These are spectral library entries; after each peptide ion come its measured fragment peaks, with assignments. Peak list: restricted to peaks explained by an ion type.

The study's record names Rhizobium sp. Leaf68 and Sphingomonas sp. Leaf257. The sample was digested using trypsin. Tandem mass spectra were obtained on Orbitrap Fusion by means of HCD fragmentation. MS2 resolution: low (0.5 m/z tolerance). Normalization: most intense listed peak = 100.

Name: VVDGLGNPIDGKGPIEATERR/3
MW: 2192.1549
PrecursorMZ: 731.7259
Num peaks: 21
171.1 48 a2
175.1 8 y1
199.1 22 b2
286.1 6 a3
331.2 11 y2
371.2 16 b4
456.3 10 a5
513.8 16 y14^3
607.4 61 y11^2
632.5 6 y5
655.5 7 b7
698.9 17 y20^3
761.5 14 y6
770.0 92 y14^2
827.2 16 y15^2
847.5 7 b9-H2O
855.6 100 y16^2
912.1 12 y17^2
940.6 41 y18^2
998.2 88 y19^2
1047.6 7 y20^2
Posterior probability: 0.99

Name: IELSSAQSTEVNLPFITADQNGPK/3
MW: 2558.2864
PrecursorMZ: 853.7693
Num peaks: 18
120.0 12 imm F
215.1 21 a2
243.2 46 b2
301.2 12 y3
425.3 13 b4-H2O
443.3 17 b4
543.3 16 y5
594.2 60 y11^2
601.3 14 b6
658.2 42 y6
729.5 81 b7 or y7
830.4 100 y8
831.4 24 y8 isotope
916.0 12 y17^2 or b17^2
943.5 59 y9
944.5 17 y9 isotope
1028.5 12 b10-H2O
1090.5 14 y10
Posterior probability: 0.99

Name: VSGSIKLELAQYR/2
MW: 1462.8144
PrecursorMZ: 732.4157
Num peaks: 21
136.1 19 imm Y
175.1 41 y1
187.1 24 b2
313.2 49 b4-H2O
331.2 34 b4
444.2 21 b5
511.2 52 y8^2
537.3 36 y4
567.5 21 y9^2
572.4 26 b6
639.5 24 y11^2
650.3 53 y5
651.3 28 y5 isotope
683.1 81 y12^2
723.4 22 precursor-H2O^2
779.5 79 y6
780.4 46 y6 isotope
892.6 100 y7
893.5 69 y7 isotope
1020.7 73 y8
1021.6 48 y8 isotope
Posterior probability: 0.99

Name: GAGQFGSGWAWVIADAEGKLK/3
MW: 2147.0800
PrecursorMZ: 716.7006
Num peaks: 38
120.2 16 imm F
129.2 58 b2 or y1-H2O
159.1 48 imm W
186.1 87 b3
260.2 10 y2
286.2 10 a4
296.2 13 b4-H2O
314.2 21 b4
388.3 14 y3
416.3 26 y8^2
433.2 8 a5
444.2 17 b5-NH3
445.3 26 y4
461.3 13 b5
473.0 21 y9^2
501.3 9 b6-NH3
574.4 11 y5
588.3 13 b7-NH3
615.5 16 y11^2
627.3 8 y6-H2O
645.5 41 y6
646.4 15 y6 isotope
651.1 16 y12^2
760.5 37 y7
761.5 13 y7 isotope
772.6 26 y14^2
816.2 22 y15^2
831.5 76 y8
832.5 28 y8 isotope
844.7 76 y16^2
901.4 8 b10-H2O
909.2 8 y17-H2O^2
918.3 71 y17^2
944.6 100 y9
945.6 35 y9 isotope
1043.7 47 y10
1044.6 21 y10 isotope
1229.8 9 y11
Posterior probability: 0.99